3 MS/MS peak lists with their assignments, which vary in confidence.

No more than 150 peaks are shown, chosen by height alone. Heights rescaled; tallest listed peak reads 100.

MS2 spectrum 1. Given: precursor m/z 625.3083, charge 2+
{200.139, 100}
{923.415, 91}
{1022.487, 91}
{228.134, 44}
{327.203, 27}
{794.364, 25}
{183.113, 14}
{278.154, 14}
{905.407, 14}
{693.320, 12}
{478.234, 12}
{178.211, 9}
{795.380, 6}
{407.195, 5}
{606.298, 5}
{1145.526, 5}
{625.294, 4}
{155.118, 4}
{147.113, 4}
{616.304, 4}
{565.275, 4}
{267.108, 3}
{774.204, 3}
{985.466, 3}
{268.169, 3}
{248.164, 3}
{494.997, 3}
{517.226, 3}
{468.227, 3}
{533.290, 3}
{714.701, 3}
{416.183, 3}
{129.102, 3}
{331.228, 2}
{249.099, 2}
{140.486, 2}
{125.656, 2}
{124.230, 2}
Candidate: NLVETSQAEMK
Match probability: 99%
Other contenders: none in contention
Error: +0.0 ppm | Matched intensity: 83% | Measured neutral mass: 1248.602 Da | Order not shown by the fragments: N1-L2
Assigned peaks:
y1-H2O	129.102
y1	147.113
a2	200.139
b2	228.134
y2	278.154
b3	327.203
y3	407.195
y4	478.234
y5	606.298
prec-H2O 2+	616.304
y6	693.320
y7	794.364
y8-H2O	905.407
y8	923.415
y9	1022.487

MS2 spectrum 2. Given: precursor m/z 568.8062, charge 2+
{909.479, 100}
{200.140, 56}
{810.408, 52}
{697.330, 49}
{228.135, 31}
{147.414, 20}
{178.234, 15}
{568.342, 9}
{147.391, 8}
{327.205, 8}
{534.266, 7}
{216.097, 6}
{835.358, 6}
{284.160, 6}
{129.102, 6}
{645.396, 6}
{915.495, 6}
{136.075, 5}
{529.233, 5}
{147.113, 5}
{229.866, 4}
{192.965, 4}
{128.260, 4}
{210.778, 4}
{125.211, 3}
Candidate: NIVIYSNTGR
Match probability: 90%
Other contenders: none in contention
Error: -0.6 ppm | Matched intensity: 74% | Measured neutral mass: 1135.598 Da | Order not shown by the fragments: N1-I2, S6-R10
Assigned peaks:
imm. Y	136.075
a2	200.140
int(NT)	216.097
b2	228.135
b3	327.205
y5	534.266
y6	697.330
y7	810.408
y8	909.479

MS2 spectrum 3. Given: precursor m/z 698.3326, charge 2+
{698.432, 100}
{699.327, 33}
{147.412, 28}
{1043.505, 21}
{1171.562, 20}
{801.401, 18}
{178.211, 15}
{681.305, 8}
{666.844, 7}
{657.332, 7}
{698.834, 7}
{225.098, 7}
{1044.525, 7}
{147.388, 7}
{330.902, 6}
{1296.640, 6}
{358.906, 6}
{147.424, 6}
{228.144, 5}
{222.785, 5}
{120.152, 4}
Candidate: HSQYVTAM[+15.9949]DSLK
Match probability: 60%
Other contenders: none in contention
Measured neutral mass: 1394.651 Da
Assigned peaks:
b2	225.098
y9	1043.505
y10	1171.562

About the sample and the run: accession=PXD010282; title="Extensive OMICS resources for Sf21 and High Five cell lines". Species in the dataset: Spodoptera frugiperda and Trichoplusia ni. Enzyme used for proteolysis: trypsin. Fragment m/z values are singly charged equivalents where a charge could be assigned, and as recorded otherwise.